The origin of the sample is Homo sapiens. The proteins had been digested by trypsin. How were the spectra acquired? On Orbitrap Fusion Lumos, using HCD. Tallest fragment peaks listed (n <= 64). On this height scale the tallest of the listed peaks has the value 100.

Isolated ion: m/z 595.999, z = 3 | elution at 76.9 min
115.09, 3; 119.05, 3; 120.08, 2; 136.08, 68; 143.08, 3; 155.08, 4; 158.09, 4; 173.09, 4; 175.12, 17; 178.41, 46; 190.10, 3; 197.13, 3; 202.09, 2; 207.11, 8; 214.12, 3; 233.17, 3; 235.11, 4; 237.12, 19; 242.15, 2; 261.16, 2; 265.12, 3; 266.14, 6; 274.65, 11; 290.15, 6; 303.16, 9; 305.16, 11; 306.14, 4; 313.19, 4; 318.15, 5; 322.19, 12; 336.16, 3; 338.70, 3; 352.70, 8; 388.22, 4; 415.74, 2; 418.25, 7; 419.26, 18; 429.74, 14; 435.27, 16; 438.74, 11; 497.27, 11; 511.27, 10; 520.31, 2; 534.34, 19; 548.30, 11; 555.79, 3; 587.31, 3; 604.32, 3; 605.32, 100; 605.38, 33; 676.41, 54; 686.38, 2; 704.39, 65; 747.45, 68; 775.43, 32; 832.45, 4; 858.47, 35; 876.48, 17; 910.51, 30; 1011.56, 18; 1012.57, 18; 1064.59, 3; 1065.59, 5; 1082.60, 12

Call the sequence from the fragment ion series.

Given a precursor m/z of 595.999 and a charge of 3+, the neutral mass equals 1784.975 Da.

With water plus a proton (19.018) as the starting point, the y ladder from the C-terminus reads:
y1 175.12: +156.10 = R
y2 322.19: +147.07 = F
y3 435.27: +113.08 = L/I
y4 534.34: +99.07 = V
y5 605.38: +71.04 = A
y6 676.41: +71.03 = A
y7 747.45: +71.04 = A
y8 910.51: +163.06 = Y
y9 1011.56: +101.05 = T
y10 1082.60: +71.04 = A
Gap between the last y ion and the whole peptide (MH+): 703.38 = residues not identified by this step

b series from the N-terminal end, starting value H+ (1.007):
b1 419.26: +418.25 = N with the terminal +304.21
b2 548.30: +129.04 = E
b3 605.32: +57.02 = G
b4 704.39: +99.07 = V
b5 775.43: +71.04 = A
b6 876.48: +101.05 = T

Peptide: (tmtpro)-NEGVATYAAAVLFR | calculated mass: 1784.975 Da. The ladders do not distinguish L from I.

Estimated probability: 99%
Peaks accounted for: 115.09 AA-CO internal, 120.08 Imm-F, 136.08 Imm-Y, 143.08 AA internal, 155.08 AT-H2O internal, 158.09 y1-NH3+, 173.09 AT internal, 175.12 y1+, 207.11 YA-CO internal, 214.12 AAA internal, 233.17 LF-CO internal, 235.11 YA internal, 237.12 TY-CO internal, 242.15 AAV internal, 261.16 LF internal, 265.12 TY internal, 305.16 y2-NH3+, 306.14 YAA internal, 313.19 AAAV internal, 318.15 ATY-H2O internal, 322.19 y2+, 336.16 ATY internal, 418.25 y3-NH3+, 419.26 b1+, 435.27 y3+, 520.31 a2+, 534.34 y4+, 548.30 b2+, 587.31 b3-H2O+, 605.32 b3+, 605.38 y5+, 676.41 y6+, 686.38 b4-H2O+, 704.39 b4+, 747.45 y7+, 775.43 b5+, 858.47 b6-H2O+, 876.48 b6+, 910.51 y8+, 1011.56 y9+, 1012.57 y9+ M+1, 1064.59 y10-H2O+, 1082.60 y10+